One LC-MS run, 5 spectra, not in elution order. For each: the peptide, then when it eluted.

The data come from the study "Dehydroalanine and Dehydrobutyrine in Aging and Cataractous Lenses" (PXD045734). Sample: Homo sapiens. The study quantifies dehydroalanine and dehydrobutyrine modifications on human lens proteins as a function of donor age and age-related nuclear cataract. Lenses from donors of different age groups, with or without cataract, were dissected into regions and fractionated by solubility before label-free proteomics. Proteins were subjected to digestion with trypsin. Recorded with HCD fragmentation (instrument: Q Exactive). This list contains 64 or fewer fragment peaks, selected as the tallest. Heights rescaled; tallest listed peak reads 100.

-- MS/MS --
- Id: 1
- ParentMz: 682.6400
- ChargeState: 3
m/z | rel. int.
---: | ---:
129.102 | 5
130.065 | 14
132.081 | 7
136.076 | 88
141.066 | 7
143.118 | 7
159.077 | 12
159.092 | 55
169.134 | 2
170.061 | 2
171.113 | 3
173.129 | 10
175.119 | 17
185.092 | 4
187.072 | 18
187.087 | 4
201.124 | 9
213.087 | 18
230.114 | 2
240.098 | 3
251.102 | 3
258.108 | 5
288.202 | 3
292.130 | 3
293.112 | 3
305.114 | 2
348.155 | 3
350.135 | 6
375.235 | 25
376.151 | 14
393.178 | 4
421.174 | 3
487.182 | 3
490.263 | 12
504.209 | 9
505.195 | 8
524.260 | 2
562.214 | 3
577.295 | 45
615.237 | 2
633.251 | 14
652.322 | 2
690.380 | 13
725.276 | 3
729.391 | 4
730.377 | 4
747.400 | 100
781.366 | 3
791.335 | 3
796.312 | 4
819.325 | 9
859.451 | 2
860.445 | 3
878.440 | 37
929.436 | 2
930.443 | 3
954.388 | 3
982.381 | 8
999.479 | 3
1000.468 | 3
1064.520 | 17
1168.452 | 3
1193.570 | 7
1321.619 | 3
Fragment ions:
175.119,y1
288.202,y2
375.235,y3
490.263,y4
577.295,y5
690.380,y6
747.400,y7
878.440,y8
1064.520,y9
1193.570,y10
1321.619,y11
187.072,b2
350.135,b3
562.214,b5
725.276,b6
982.381,b8
1168.452,b9
729.391,y7-H2O
730.377,y7-NH3
159.077,a2
954.388,a8
143.118,int. GL-CO
171.113,int. GL
173.129,int. LS-CO
185.092,int. PD-CO
201.124,int. LS
213.087,int. PD
230.114,int. QQ[Deamidated]-CO
258.108,int. QQ[Deamidated]
292.130,int. YQ
293.112,int. EY
376.151,int. YPD
421.174,int. YQQ[Deamidated]
504.209,int. PDYQ
505.195,int. EYPD
633.251,int. PDYQQ[Deamidated]
136.076,immonium Y
159.092,immonium W
Peptide candidates:
#1 GEYPDYQQ[Deamidated]WMGLSDSIR (prob. 0.90)
#2 GEYPDYQ[Deamidated]QWMGLSDSIR (prob. 0.05)
RT (min): 55.6

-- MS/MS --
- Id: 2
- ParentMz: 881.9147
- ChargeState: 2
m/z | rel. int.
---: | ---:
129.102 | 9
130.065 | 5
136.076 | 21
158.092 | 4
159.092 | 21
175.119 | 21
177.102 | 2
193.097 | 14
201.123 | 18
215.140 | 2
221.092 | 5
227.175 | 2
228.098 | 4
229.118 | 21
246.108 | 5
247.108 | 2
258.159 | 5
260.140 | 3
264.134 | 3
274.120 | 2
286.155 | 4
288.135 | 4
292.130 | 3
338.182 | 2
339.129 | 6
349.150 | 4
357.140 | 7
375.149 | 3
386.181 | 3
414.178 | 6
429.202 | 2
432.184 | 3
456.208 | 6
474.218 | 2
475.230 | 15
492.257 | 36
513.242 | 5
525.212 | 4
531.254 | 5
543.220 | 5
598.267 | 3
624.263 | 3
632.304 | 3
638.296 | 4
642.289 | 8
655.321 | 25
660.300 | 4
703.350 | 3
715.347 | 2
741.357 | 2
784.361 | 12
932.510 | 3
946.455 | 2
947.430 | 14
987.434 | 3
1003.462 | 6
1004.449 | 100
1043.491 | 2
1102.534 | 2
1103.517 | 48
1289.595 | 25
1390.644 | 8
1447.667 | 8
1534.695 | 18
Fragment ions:
175.119,y1
338.182,y2
492.257,y4
655.321,y5
784.361,y6
947.430,y7
1004.449,y8
1103.517,y9
1289.595,y10
1390.644,y11
1447.667,y12
1534.695,y13
229.118,b2
474.218,b5
660.300,b6
158.092,y1-NH3
475.230,y4-NH3
638.296,y5-NH3
456.208,b5-H2O
642.289,b6-H2O
741.357,b7-H2O
201.123,a2
632.304,a6
193.097,int. GY-CO
221.092,int. GY
228.098,int. SGT-H2O
246.108,int. SGT
258.159,int. WV-CO
260.140,int. TW-CO
286.155,int. WV
288.135,int. TW
375.149,int. Q[Deamidated]SGT
136.076,immonium Y
159.092,immonium W
Peptide candidates:
#1 VQ[Deamidated]SGTWVGYQ[Deamidated]YPGYR (prob. 0.98)
RT (min): 45.2

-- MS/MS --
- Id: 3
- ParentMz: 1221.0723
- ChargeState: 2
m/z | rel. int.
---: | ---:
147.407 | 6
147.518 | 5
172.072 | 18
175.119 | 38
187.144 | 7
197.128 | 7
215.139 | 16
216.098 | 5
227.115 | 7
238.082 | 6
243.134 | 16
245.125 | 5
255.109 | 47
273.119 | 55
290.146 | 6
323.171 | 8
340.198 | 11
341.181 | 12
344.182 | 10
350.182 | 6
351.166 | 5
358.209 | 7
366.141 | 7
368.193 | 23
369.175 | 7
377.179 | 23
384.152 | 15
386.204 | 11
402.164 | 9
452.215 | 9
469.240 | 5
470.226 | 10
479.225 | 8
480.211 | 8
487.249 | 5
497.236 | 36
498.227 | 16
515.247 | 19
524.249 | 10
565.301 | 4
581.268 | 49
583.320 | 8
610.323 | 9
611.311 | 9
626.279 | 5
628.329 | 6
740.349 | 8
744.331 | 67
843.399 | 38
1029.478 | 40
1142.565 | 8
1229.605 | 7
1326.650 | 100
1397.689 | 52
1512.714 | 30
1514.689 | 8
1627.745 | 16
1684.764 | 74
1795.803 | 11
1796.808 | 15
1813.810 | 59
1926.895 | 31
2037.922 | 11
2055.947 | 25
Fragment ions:
175.119,y1
290.146,y2
377.179,y3
524.249,y4
581.268,y5
744.331,y6
843.399,y7
1029.478,y8
1142.565,y9
1229.605,y10
1326.650,y11
1397.689,y12
1512.714,y13
1627.745,y14
1684.764,y15
1813.810,y16
1926.895,y17
2055.947,y18
172.072,b2
273.119,b3
386.204,b4
515.247,b5
628.329,b6
1795.803,y16-H2O
2037.922,y18-H2O
255.109,b3-H2O
368.193,b4-H2O
369.175,b4-NH3
497.236,b5-H2O
610.323,b6-H2O
611.311,b6-NH3
740.349,b7-NH3
245.125,a3
358.209,a4
487.249,a5
187.144,int. TI-CO
197.128,int. TI-H2O
215.139,int. TI
216.098,int. NT
243.134,int. IE
344.182,int. TIE
1796.808,y16-H2O isotope
Peptide candidates:
#1 GNTIEIQ[Deamidated]GDDAPSLWVYGFSDR (prob. 0.99)
RT (min): 58.7

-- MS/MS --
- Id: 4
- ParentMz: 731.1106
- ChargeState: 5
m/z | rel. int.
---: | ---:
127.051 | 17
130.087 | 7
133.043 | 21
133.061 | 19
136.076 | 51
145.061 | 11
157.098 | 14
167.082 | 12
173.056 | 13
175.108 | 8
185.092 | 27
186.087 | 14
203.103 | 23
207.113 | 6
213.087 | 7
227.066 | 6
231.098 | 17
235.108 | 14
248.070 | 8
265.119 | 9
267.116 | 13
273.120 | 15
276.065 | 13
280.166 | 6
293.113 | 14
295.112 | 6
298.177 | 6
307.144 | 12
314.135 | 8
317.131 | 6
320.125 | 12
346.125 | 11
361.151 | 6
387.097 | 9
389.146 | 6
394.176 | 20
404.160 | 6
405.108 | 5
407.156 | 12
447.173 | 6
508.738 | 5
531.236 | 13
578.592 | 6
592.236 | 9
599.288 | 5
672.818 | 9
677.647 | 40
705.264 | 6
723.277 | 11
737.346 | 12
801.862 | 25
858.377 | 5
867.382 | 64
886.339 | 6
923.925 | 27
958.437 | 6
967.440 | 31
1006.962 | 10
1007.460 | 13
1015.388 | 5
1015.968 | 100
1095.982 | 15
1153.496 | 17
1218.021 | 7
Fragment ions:
307.144,y2
394.176,y3
531.236,y4
599.288,y9++
672.818,y10++
737.346,y11++
801.862,y12++
867.382,y13++
578.592,y13+++
923.925,y14++
967.440,y15++
1015.968,y16++
677.647,y16+++
1095.982,y17++
1153.496,y18++
1218.021,y19++
173.056,b2
320.125,b3
407.156,b4
592.236,b6
723.277,b7
886.339,b8
1015.388,b9
130.087,y1-NH3
858.377,y13-H2O++
958.437,y15-H2O++
1006.962,y16-H2O++
1007.460,y16-NH3++
389.146,b4-H2O
705.264,b7-H2O
145.061,a2
157.098,int. PS-CO
167.082,int. PS-H2O
175.108,int. TT-CO
185.092,int. PS
186.087,int. GQ
203.103,int. TT
207.113,int. FS-CO
213.087,int. ET-H2O
231.098,int. ET
235.108,int. FS
248.070,int. SC[Carbamidomethyl]
265.119,int. YE-CO
267.116,int. MY-CO
273.120,int. SGQ
276.065,int. DC[Carbamidomethyl]
280.166,int. PSI-H2O
293.113,int. YE
295.112,int. MY
298.177,int. PSI
317.131,int. GQM
346.125,int. TED
387.097,int. EDC[Carbamidomethyl]-H2O
404.160,int. SGQM
405.108,int. EDC[Carbamidomethyl]
447.173,int. TTED
133.043,immonium C(cam)
136.076,immonium Y
Peptide candidates:
#1 GDFSGQMYETTEDC[Carbamidomethyl]PSIMEQ[Deamidated]FHMREIHSC[Carbamidomethyl]K (prob. 0.98)
RT (min): 49.0

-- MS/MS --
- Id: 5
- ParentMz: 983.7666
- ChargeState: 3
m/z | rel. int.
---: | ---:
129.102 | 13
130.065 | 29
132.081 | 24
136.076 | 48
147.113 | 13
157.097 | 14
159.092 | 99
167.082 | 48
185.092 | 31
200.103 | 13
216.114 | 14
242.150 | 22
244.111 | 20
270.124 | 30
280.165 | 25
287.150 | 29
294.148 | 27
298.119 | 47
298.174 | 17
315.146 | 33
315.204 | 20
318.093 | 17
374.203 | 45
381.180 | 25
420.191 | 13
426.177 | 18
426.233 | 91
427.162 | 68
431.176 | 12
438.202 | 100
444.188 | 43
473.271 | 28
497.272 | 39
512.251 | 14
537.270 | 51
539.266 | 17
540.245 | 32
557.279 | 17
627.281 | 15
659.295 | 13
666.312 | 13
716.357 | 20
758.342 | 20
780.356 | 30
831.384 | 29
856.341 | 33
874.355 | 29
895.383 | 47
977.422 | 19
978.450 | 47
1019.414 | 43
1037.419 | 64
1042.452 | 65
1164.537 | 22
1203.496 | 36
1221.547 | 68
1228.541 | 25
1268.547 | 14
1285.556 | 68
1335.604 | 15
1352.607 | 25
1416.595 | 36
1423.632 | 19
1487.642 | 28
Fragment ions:
147.113,y1
294.148,y2
381.180,y3
438.202,y4
537.270,y5
666.312,y6
780.356,y7
895.383,y8
1042.452,y9
1228.541,y10
1285.556,y11
1416.595,y12
1487.642,y13
315.146,b2
444.188,b3
557.279,b4
874.355,b7
1037.419,b8
129.102,y1-H2O
374.203,y4-CH4SO
420.191,y4-H2O
473.271,y5-CH4SO
716.357,y7-CH4SO
831.384,y8-CH4SO
978.450,y9-CH4SO
1164.537,y10-CH4SO
1221.547,y11-CH4SO
1423.632,y13-CH4SO
298.119,b2-NH3
426.177,b3-H2O
427.162,b3-NH3
539.266,b4-H2O
540.245,b4-NH3
627.281,b5-NH3
856.341,b7-H2O
1019.414,b8-H2O
1203.496,b10-H2O
287.150,a2
157.097,int. VG
167.082,int. PS-H2O
185.092,int. PS
200.103,int. QA
242.150,int. LQ
280.165,int. PSL-H2O
298.174,int. PSL
318.093,int. SDD
426.233,int. PSLQ
431.176,int. ISDD
497.272,int. PSLQA
136.076,immonium Y
159.092,immonium W
Peptide candidates:
#1 QWEISDDYPSLQAMGWFN[Deamidated]NEVGSM[Oxidation]K (prob. 0.95)
RT (min): 62.9